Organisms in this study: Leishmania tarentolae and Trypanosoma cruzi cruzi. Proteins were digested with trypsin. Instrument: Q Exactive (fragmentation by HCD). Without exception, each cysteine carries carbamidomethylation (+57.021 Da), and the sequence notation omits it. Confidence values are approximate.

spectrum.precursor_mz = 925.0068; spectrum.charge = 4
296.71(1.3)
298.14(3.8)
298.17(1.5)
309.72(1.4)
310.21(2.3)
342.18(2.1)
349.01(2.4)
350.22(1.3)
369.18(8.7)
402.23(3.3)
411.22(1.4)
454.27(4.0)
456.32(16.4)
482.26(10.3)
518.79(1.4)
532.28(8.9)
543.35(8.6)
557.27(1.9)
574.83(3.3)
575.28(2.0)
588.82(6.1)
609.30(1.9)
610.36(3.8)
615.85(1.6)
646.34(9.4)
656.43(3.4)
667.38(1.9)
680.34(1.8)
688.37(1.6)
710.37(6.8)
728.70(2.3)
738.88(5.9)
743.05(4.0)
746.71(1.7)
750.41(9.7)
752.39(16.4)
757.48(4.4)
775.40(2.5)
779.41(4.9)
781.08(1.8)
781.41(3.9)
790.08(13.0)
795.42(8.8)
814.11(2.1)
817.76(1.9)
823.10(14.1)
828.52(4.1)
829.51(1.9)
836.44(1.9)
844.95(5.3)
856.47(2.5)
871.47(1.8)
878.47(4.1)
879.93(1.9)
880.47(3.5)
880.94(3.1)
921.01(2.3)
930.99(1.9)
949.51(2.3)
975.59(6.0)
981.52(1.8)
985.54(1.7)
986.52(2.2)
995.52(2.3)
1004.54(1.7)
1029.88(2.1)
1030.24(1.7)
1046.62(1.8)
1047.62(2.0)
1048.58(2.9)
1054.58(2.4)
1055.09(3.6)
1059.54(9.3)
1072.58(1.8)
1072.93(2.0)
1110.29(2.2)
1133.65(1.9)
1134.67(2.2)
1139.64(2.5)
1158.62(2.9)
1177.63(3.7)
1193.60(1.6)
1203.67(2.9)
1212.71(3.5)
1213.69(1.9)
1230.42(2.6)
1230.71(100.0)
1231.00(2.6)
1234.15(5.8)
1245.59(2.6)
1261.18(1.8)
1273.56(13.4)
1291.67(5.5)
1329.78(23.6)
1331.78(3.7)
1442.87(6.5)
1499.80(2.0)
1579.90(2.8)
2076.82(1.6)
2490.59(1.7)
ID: APAELKGASTHLDQGIVATEQHLVPSAFATLSPIVK [0.98]
Modifications: none; Monoisotopic mass: 3695.9887 Da; Error: +2.5 ppm; Intensity explained: 74%; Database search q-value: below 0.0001; From protein: Uncharacterized protein (LtaPh_2706400, A0A640KK59); Location: 343-378; Residues the ladder does not order: A1-E4, A8-H11, P33-K36
Fragment matches:
298.14: internal PAE
310.21: internal LVP
350.22: internal HLV
369.18: b4
411.22: internal PAEL
454.27: a5
456.32: y4
482.26: b5
532.28: b11(2+)
543.35: y5
575.28: internal PSAFAT
588.82: b12(2+)
610.36: b6
615.85: y12(2+)
646.34: b13(2+)
656.43: y6
667.38: b7
710.37: b14(2+)
738.88: b15(2+)
752.39: b22(3+)
757.48: y7
790.08: b23(3+)
795.42: b16(2+)
823.10: b24(3+)
828.52: y8
836.44: b17-NH3(2+)
844.95: b17(2+)
871.47: b18-H2O(2+)
880.47: b18(2+)
930.99: b19(2+)
975.59: y9
986.52: b20-H2O(2+)
995.52: b20(2+)
1029.88: y30(3+)
1046.62: y10
1047.62: y10 M+1
1054.58: y20(2+)
1059.54: b21(2+)
1072.58: y31(3+)
1110.29: y32(3+)
1133.65: y11
1139.64: y22(2+)
1158.62: b12-H2O
1203.67: y23(2+)
1212.71: y12-H2O
1213.69: y12-NH3
1230.71: y12
1234.15: b24(2+)
1261.18: y24(2+)
1291.67: b13
1329.78: y13
1442.87: y14
1579.90: y15